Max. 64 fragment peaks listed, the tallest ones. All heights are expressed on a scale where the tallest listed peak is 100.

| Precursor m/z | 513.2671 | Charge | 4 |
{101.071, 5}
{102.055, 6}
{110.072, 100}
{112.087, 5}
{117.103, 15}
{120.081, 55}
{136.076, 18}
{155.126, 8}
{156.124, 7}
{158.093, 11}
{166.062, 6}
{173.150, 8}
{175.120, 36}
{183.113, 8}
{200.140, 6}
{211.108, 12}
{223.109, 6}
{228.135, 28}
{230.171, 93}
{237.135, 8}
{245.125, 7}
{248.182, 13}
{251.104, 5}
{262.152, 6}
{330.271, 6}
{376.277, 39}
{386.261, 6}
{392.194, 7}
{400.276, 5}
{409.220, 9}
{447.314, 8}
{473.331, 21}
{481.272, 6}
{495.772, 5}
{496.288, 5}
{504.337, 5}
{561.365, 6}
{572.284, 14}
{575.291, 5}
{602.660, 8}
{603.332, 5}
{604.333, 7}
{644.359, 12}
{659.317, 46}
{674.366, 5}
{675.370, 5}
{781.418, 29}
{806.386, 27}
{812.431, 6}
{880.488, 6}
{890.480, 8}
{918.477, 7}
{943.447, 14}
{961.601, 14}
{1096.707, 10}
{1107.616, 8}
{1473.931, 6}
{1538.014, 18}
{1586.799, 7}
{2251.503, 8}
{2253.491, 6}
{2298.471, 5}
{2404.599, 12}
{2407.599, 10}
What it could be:
- VQVHK(+229.16)NGDHFSYFSR, 0.99
Mods: a TMT 6/10/11-plex tag on K5
Molecular formula: C90[13C]4H137N26[15N]O25
Theoretical neutral mass: 2049.0383 Da
Explained intensity: 60%
Backbone bonds with an ion: 10 of 14
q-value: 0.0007
Source protein: DNA ligase 3 (LIG3, P49916)
Measured neutral mass: 2049.039 Da
Residues whose order the peaks leave open: V1-Q2, K5-D8
Fragment assignments:
{101.071, 5} Q immonium
{102.055, 6} ?
{110.072, 100} H immonium
{112.087, 5} R-NH3 immonium
{117.103, 15} ?
{120.081, 55} F immonium
{136.076, 18} Y immonium
{155.126, 8} ?
{156.124, 7} ?
{158.093, 11} y1-NH3
{166.062, 6} ?
{173.150, 8} ?
{175.120, 36} y1
{183.113, 8} ?
{200.140, 6} a2
{211.108, 12} b2-NH3
{223.109, 6} int. SY-CO
{228.135, 28} b2
{230.171, 93} intact tag
{237.135, 8} int. VH
{245.125, 7} y2-NH3
{248.182, 13} ?
{251.104, 5} int. SY
{262.152, 6} y2
{330.271, 6} ?
{376.277, 39} ?
{386.261, 6} ?
{392.194, 7} y3-NH3
{400.276, 5} ?
{409.220, 9} y3
{447.314, 8} ?
{473.331, 21} ?
{481.272, 6} ?
{495.772, 5} ?
{496.288, 5} ?
{504.337, 5} ?
{561.365, 6} ?
{572.284, 14} y4
{575.291, 5} y12+++
{602.660, 8} ?
{603.332, 5} ?
{604.333, 7} ?
{644.359, 12} int. K(+229.16)NGD
{659.317, 46} y5
{674.366, 5} ?
{675.370, 5} ?
{781.418, 29} ?
{806.386, 27} y6
{812.431, 6} ?
{880.488, 6} ?
{890.480, 8} ?
{918.477, 7} ?
{943.447, 14} y7
{961.601, 14} ?
{1096.707, 10} ?
{1107.616, 8} b8
{1473.931, 6} ?
{1538.014, 18} ?
{1586.799, 7} y11
{2251.503, 8} ?
{2253.491, 6} ?
{2298.471, 5} ?
{2404.599, 12} ?
{2407.599, 10} ?

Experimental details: Organism of origin: Homo sapiens. Experimental condition: strain: iPSC line with NKX2-1 GFP and SFTPC tdTomato reporters; material: iPSC-derived alveolar epithelial type 2 cells; genotype: doxycycline-inducible KRAS G12D in AAVS1; extract: whole proteome; tmt mix: doxycycline vs vehicle. Proteins were proteolysed with trypsin. Measurements were performed with Q Exactive HF-X as the instrument. Fragment peaks have been charge-reduced to 1+ wherever their charge could be determined.